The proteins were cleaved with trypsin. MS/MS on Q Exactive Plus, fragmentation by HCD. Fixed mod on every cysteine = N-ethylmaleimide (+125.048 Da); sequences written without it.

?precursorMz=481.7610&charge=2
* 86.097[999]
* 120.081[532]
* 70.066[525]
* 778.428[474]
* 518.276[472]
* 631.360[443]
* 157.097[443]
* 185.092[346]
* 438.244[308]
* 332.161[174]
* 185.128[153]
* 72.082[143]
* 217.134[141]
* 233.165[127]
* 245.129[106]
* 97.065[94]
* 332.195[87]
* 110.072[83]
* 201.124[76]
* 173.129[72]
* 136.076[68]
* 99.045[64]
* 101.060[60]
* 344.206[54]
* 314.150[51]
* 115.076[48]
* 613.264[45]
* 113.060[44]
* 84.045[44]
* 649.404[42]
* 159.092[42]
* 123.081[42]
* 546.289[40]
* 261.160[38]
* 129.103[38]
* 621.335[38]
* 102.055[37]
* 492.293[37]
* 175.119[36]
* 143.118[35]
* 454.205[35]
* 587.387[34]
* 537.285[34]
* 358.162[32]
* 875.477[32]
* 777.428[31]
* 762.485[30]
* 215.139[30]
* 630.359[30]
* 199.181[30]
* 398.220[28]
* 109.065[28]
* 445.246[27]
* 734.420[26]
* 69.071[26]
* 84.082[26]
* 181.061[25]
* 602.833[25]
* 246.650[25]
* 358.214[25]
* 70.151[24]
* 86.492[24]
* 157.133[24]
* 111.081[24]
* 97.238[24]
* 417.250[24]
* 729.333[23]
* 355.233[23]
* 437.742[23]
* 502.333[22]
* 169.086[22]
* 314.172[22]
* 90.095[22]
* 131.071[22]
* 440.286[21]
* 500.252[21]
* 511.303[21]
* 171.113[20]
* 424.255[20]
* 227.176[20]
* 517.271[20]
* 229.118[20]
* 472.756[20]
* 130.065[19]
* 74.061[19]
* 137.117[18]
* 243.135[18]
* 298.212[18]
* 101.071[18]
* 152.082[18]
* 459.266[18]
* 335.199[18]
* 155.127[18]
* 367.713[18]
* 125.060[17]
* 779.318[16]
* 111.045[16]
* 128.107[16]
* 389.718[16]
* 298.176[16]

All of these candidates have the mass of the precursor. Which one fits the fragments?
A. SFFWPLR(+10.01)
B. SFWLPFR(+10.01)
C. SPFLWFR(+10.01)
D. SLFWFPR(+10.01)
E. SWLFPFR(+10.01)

C, namely SPFLWFR(+10.01). How many b and y ions does each candidate match? 4 for A, 4 for B, 11 for C, 4 for D and 4 for E.

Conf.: 99%
Fragment ions:
| m/z | ion |
|---|---|
| 70.066 | immonium P |
| 86.097 | immonium L/I |
| 120.081 | immonium F |
| 157.097 | a2 |
| 159.092 | immonium W |
| 185.092 | b2 |
| 185.128 | y1 |
| 217.134 | int PF-CO |
| 233.165 | int FL-CO |
| 245.129 | int PF |
| 261.160 | int FL |
| 314.150 | b3-H2O |
| 332.161 | b3 |
| 332.195 | y2 |
| 358.214 | int PFL |
| 389.718 | y5 2+ |
| 417.250 | a4 |
| 438.244 | y6 2+ |
| 445.246 | b4 |
| 472.756 | prec-H2O 2+ |
| 518.276 | y3 |
| 631.360 | y4 |
| 778.428 | y5 |
| 875.477 | y6 |